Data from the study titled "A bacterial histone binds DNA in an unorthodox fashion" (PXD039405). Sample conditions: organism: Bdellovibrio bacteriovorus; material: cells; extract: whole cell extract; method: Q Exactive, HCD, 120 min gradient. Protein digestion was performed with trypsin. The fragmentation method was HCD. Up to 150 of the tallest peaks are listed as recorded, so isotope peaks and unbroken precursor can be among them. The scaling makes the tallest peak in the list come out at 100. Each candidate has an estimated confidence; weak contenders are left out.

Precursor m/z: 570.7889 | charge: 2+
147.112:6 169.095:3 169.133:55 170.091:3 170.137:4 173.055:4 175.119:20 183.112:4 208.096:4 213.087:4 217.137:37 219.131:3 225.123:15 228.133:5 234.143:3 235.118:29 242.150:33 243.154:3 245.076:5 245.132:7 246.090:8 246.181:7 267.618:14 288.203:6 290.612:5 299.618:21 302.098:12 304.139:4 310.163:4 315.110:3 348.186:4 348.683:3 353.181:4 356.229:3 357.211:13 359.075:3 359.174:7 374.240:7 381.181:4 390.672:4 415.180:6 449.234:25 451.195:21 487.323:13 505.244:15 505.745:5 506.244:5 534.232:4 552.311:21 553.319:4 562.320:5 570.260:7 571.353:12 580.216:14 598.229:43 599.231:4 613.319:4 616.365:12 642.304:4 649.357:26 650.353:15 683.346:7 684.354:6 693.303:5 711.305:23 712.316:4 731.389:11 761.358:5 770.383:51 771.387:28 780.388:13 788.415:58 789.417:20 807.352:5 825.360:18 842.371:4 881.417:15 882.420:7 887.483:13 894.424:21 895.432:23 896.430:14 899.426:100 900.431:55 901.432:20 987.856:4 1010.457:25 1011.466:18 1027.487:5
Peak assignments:
ion	m/z
y1	175.119
b2-NH3	225.123
b2	242.150
b2 isotope	243.154
y2	288.203
b3-H2O	353.181
y8-H2O++	505.244
y8-H2O++ isotope	505.745
y8-H2O++ 2nd isotope	506.244
y4	552.311
y4 isotope	553.319
y5	683.346
y5 isotope	684.354
y6	770.383
y6 isotope	771.387
y7-H2O	881.417
y7-H2O isotope	882.420
y7	899.426
y7 isotope	900.431
y7 2nd isotope	901.432
y8-NH3	1010.457
y8-NH3 isotope	1011.466
y8	1027.487
Putative peptide: LQESMTYIR - 99%
Elemental formula: C49H81N13O16S
Bond coverage: 7 of 8
Protein match: Purine nucleoside phosphorylase (B9G79_00440, A0A1Z3N3T5)
Order not shown by the fragments: T6-Y7
Probable second peptide in the scan: HPSEM[Oxidation]LNVGDEIQVK (3+), giving y1 147.112, b2 235.118, y2 246.181, y3 374.240, b4 451.195, y4 487.323, b5 598.229, y5 616.365, y6 731.389, y7 788.415, y8 887.483